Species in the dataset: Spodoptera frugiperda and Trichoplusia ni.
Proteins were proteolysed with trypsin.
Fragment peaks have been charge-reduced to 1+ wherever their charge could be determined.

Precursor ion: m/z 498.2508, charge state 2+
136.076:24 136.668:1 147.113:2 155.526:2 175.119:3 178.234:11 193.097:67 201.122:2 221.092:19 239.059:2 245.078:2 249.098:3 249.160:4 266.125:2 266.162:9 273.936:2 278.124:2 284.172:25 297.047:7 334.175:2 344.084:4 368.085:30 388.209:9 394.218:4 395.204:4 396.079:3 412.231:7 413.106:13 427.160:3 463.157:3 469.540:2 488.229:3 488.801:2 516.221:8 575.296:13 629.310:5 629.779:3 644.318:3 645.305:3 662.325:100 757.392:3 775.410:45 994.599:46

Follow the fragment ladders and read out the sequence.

The precursor, m/z 498.2508 with charge state 2+, has neutral mass 994.487 Da.

For the y series, read from the C-terminus and start from water plus a proton (19.018):
y1 147.113: +128.095 = K
y2 284.172: +137.059 = H
y3 412.231: +128.059 = Q
y4 575.296: +163.065 = Y
y5 662.325: +87.029 = S
y6 775.410: +113.085 = L/I
What is left from the last y ion to MH+: 220.08 = tentatively G + Y, order unknown

b ions: N-terminus first, starting mass one proton (1.007):
b2 221.092: +220.085 = tentatively G + Y, order unknown
b3 334.175: +113.083 = L/I

Sequence with mass gaps: [220.085 Da]LSYQHK. L is written for L/I.

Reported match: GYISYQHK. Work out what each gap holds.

Gap 220.085 -> GY (220.085)
The peptide's calculated mass is 994.487 Da.

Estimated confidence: 99%
Assignments:
147.11: y1 +K
284.17: y2 +H
412.23: y3 +Q
575.30: y4 +Y
662.33: y5 +S
775.41: y6 +I
388.21: y6^2
221.09: b2 +GY
334.18: b3 +I
266.16: y2-H2O
394.22: y3-H2O
395.20: y3-NH3
644.32: y5-H2O
645.31: y5-NH3
757.39: y6-H2O
193.10: a2
201.12: int IS
266.13: int QH
516.22: int SYQH
136.08: imm(Y)